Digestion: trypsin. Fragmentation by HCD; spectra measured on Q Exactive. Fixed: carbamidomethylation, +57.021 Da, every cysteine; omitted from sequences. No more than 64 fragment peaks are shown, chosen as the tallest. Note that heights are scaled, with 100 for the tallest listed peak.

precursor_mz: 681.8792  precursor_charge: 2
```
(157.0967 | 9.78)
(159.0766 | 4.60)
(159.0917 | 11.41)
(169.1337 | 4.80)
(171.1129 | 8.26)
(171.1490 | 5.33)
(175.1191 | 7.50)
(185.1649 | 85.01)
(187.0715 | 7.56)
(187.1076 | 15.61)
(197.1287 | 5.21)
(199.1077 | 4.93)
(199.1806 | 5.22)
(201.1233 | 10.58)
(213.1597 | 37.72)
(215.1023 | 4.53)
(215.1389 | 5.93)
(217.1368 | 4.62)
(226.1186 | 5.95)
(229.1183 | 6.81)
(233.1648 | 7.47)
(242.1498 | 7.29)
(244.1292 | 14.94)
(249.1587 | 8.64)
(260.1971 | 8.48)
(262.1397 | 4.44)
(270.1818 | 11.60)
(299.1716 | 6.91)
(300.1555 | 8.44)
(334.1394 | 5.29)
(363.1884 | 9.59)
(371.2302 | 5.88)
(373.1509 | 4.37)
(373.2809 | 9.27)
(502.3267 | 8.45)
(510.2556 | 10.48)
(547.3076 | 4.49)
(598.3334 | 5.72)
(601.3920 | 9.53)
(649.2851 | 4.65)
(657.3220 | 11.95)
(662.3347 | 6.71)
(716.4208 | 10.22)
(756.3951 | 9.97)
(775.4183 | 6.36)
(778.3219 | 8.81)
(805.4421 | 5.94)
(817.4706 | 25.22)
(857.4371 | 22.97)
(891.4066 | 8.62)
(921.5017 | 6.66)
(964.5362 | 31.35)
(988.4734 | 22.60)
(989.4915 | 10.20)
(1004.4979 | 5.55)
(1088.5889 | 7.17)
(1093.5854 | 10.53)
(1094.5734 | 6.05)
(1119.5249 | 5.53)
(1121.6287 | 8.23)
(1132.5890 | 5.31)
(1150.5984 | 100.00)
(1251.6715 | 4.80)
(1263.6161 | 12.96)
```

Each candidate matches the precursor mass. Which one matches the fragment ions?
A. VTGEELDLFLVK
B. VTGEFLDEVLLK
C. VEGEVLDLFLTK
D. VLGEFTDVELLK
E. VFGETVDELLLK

D; VLGEFTDVELLK. b and y ions matched to peaks: 3 for A, 6 for B, 1 for C, 11 for D and 2 for E.

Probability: 99%
Fragment annotation: 159.0766 is int(GE-CO); 171.1129 is int(LG); 185.1649 is a2; 187.0715 is int(GE); 187.1076 is int(DV-CO); 201.1233 is int(VE-CO); 213.1597 is b2; 215.1023 is int(DV); 229.1183 is int(VE); 260.1971 is y2; 270.1818 is b3; 300.1555 is int(LGE); 334.1394 is int(GEF); 373.2809 is y3; 502.3267 is y4; 601.3920 is y5; 716.4208 is y6; 817.4706 is y7; 964.5362 is y8; 1093.5854 is y9; 1132.5890 is y10-H2O; 1150.5984 is y10
Likely co-fragmented peptide: VGSMMTVFFTDK, 2+, precursor 681.83. Ions: 157.0967 is b2; 244.1292 is b3; 262.1397 is y2; 363.1884 is y3; 510.2556 is y4; 657.3220 is y5; 756.3951 is y6; 857.4371 is y7; 1119.5249 is y9